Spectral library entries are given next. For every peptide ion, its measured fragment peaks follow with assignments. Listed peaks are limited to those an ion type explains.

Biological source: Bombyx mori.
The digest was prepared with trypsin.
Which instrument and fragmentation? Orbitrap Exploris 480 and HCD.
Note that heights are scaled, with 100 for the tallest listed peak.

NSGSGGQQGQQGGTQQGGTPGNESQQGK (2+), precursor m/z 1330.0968
[204.1356, 6] "y2"|[314.1856, 4] "y3-H2O"|[315.1692, 7] "y3-NH3"|
[332.1957, 11] "y3"|[443.2307, 4] "y4-NH3"|[460.2554, 5] "y4"|
[547.2863, 18] "y5"|[588.2430, 5] "b7"|[676.3281, 8] "y6"|
[699.2747, 4] "b8-NH3"|[716.3048, 6] "b8"|[790.3713, 6] "y7"|
[847.4080, 5] "y8"|[884.3522, 6] "b10-NH3"|[901.3766, 7] "b10"|
[926.4323, 7] "y9-H2O"|[927.4351, 13] "y9-NH3"|[944.4504, 100] "y9"|
[1029.4442, 5] "b11"|[1045.4979, 11] "y10"|[1102.5153, 9] "y11"|
[1143.4948, 4] "b13"|[1159.5371, 24] "y12"|[1270.5809, 7] "y13-NH3"|
[1287.6154, 6] "y13"|[1398.6473, 5] "y14-NH3"|[1415.6494, 5] "y14"|
[1500.6688, 5] "b16"|[1573.7314, 6] "y16"|[1630.7596, 15] "y17"|
[1698.7267, 5] "b19-NH3"|[1741.8060, 5] "y18-NH3"|[1758.8112, 5] "y18"|
[1943.8682, 9] "y20"
Confidence: near certain, 99%

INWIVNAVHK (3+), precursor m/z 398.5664
[129.1033, 21] "y1-H2O"|[147.1139, 21] "y1"|[159.0927, 100] "immonium W"|
[200.1423, 15] "a2"|[228.1355, 53] "b2"|[266.1625, 51] "y2-H2O"|
[284.1736, 94] "y2"|[383.2426, 18] "y3"|[414.2153, 38] "b3"|
[454.2807, 21] "y4"|[568.3262, 23] "y5"|[667.3875, 25] "y6"
Confidence: near certain, 99%

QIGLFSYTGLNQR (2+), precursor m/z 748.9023
[171.1141, 29] "internal IG"|[175.1202, 37] "y1"|[214.1566, 85] "a2"|
[224.1409, 15] "b2-H2O"|[225.1243, 18] "b2-NH3"|[242.1516, 42] "b2"|
[281.1628, 21] "b3-H2O"|[299.1739, 24] "b3"|[395.2316, 17] "b4-NH3"|
[587.3272, 28] "y5"|[688.3805, 39] "y6"|[739.8924, 28] "prec-H2O²⁺"|
[851.4449, 38] "y7"|[938.4749, 100] "y8"|[1085.5468, 87] "y9"|
[1198.6293, 14] "y10"|[1255.6527, 89] "y11"
Confidence: near certain, 99%